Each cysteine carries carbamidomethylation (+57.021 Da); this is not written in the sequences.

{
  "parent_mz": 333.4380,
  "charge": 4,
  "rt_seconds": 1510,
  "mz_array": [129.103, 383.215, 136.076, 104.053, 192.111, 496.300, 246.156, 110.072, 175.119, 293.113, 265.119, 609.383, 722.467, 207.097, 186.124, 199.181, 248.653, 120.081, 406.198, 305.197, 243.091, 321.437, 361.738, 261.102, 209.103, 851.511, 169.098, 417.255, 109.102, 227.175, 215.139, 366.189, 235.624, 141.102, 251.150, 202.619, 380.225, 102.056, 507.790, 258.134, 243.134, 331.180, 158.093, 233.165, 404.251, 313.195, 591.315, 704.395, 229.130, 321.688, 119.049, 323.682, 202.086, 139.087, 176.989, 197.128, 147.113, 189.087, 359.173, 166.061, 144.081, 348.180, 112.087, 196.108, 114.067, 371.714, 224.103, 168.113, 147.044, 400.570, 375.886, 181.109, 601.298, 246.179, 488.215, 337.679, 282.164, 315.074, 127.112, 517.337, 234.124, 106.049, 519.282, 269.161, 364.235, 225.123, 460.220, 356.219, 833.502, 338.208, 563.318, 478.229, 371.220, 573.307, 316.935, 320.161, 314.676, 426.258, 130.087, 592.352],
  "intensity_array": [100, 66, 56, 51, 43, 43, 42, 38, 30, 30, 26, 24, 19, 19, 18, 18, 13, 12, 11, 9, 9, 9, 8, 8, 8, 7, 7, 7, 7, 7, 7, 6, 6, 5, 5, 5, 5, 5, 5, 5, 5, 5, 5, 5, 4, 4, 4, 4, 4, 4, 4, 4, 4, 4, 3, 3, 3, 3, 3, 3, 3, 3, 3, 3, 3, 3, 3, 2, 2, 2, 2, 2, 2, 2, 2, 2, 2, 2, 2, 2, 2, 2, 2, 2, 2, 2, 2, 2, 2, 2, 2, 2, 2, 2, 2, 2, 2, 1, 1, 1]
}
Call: MGKYELLIHAR (99%)
PTMs: none
Molecular formula: C60H99N17O15S
Calculated monoisotopic mass: 1329.7227 Da
Matched intensity: 67%
Backbone bonds with an ion: 9 of 10
Species: Salmo salar
Ion assignments: 102.056 is imm(E), 104.053 is imm(M), 110.072 is imm(H), 112.087 is imm(R-NH3), 136.076 is imm(Y), 158.093 is y1-NH3, 175.119 is y1, 181.109 is HA-CO internal, 186.124 is GK internal, 192.111 is y3++, 199.181 is LL-CO internal, 209.103 is HA internal, 215.139 is EL-CO internal, 225.123 is EL-H2O internal, 227.175 is LL internal, 229.130 is y2-NH3, 243.134 is EL internal, 246.156 is y2, 248.653 is y4++, 251.150 is IH internal, 265.119 is YE-CO internal, 293.113 is YE internal, 305.197 is y5++, 338.208 is ELL-H2O internal, 356.219 is ELL internal, 361.738 is y6++, 364.235 is LIH internal, 366.189 is y3-NH3, 383.215 is y3, 400.570 is y10+++, 406.198 is YEL internal, 417.255 is y7-H2O++, 426.258 is y7++, 478.229 is GKYE internal, 496.300 is y4, 507.790 is y8++, 519.282 is YELL internal, 592.352 is y5-NH3, 609.383 is y5, 722.467 is y6, 833.502 is y7-H2O, 851.511 is y7

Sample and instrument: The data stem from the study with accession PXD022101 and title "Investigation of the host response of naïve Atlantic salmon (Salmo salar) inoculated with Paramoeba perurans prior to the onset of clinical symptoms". Taxon: Salmo salar. Sample conditions: material: blood serum. Protease for the digest: trypsin. Peptides were fragmented with HCD and the spectra were recorded on Q Exactive.